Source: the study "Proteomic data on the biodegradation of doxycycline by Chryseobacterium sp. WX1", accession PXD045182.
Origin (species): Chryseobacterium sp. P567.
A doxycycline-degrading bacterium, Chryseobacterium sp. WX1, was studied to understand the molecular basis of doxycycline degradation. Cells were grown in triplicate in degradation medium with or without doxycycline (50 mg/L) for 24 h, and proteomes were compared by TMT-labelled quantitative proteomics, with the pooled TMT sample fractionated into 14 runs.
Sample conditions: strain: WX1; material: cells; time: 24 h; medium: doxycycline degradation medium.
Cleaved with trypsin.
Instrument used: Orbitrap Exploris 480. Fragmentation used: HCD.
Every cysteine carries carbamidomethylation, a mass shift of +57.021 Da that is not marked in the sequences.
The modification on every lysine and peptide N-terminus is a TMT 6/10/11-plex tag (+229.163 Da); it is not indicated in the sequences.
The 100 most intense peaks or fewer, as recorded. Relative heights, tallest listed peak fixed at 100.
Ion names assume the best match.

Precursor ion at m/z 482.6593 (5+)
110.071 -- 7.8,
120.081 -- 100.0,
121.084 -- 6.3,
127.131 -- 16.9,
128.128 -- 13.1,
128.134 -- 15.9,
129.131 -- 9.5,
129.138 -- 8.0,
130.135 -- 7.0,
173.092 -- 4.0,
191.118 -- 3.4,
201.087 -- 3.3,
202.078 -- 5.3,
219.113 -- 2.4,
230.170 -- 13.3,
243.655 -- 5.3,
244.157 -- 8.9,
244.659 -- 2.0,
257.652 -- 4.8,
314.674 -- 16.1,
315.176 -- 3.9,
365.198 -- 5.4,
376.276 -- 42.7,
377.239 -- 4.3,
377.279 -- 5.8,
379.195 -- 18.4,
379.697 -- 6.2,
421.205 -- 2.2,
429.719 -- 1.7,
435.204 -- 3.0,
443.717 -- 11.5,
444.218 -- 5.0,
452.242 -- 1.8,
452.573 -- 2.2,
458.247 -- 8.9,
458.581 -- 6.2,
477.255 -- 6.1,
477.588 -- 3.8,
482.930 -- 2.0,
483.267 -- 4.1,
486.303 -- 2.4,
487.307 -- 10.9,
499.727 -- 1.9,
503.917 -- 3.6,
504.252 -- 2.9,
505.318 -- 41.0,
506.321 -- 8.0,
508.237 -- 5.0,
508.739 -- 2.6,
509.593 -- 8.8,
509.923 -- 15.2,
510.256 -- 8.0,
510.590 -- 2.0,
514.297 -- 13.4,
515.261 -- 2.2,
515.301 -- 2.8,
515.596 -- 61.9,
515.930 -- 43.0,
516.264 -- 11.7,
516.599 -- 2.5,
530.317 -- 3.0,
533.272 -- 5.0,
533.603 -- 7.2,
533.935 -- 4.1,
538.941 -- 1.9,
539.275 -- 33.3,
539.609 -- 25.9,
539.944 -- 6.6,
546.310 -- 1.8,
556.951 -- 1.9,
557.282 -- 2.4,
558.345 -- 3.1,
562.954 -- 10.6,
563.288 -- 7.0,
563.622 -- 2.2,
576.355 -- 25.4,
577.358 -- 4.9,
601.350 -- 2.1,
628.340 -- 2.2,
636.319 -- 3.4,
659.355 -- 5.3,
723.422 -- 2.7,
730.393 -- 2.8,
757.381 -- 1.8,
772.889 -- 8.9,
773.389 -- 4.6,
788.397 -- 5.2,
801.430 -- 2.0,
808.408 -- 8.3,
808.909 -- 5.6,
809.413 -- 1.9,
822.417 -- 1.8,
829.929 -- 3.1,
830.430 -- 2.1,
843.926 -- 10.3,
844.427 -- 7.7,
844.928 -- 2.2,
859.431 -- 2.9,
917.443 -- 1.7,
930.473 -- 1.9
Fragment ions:
* 376.276 = y_1+ +K
* 505.318 = y_2+ +E
* 576.355 = y_3+ +A
* 723.422 = y_4+ +F
* 377.239 = b_1+ +F
* 514.297 = b_2+ +H
* 257.652 = b_2++
* 628.340 = b_3+ +N
* 314.674 = b_3++
* 757.381 = b_4+ +E
* 379.195 = b_4++
* 443.717 = b_5++ +E
* 508.237 = b_6++ +E
* 458.247 = b_7+++ +K
* 477.255 = b_8+++ +G
* 772.889 = b_9++ +D
* 515.596 = b_9+++
* 808.408 = b_10++ +A
* 539.275 = b_10+++
* 843.926 = b_11++ +A
* 562.954 = b_11+++
* 487.307 = y_2-H2O+
* 244.157 = y_2-H2O++
* 558.345 = y_3-H2O+
* 435.204 = b_5-NH3++
* 499.727 = b_6-NH3++
* 486.303 = a_2+
* 173.092 = AE-CO internal
* 191.118 = AF-CO internal
* 201.087 = AE internal
* 219.113 = AF internal
* 530.317 = KGD internal
* 601.350 = KGDA internal
* 659.355 = EKGD internal
* 110.071 = immonium H
* 120.081 = immonium F
* 230.170 = intact tag
* 127.131 = reporter ion
* 128.128 = reporter ion
* 128.134 = reporter ion
* 129.131 = reporter ion
* 129.138 = reporter ion
* 130.135 = reporter ion
* 121.084 = immonium F iso1
* 244.659 = y_2-H2O++ iso1
* 315.176 = b_3++ iso1
* 377.279 = y_1+ iso1
* 379.697 = b_4++ iso1
* 444.218 = b_5++ iso1
* 458.581 = b_7+++ iso1
* 477.588 = b_8+++ iso1
* 506.321 = y_2+ iso1
* 508.739 = b_6++ iso1
* 515.301 = b_2+ iso1
* 515.930 = b_9+++ iso1
* 516.264 = b_9+++ iso2
* 516.599 = b_9+++ iso3
* 539.609 = b_10+++ iso1
* 539.944 = b_10+++ iso2
* 563.288 = b_11+++ iso1
* 563.622 = b_11+++ iso2
* 577.358 = y_3+ iso1
* 773.389 = b_9++ iso1
* 808.909 = b_10++ iso1
* 809.413 = b_10++ iso2
* 844.427 = b_11++ iso1
* 844.928 = b_11++ iso2
Call: FHNEEEKGDAAFAEK [0.99]
Modified residues: only the fixed ones
Molecular formula: C99[13C]12H168N23[15N]3O33
Mass error: +0.8 ppm
Cleavages seen: 14 of 14
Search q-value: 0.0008
Protein match: Phosphoglycerate kinase (pgk, A0A411DS32)
Residues: 118-132
Order not shown by the fragments: none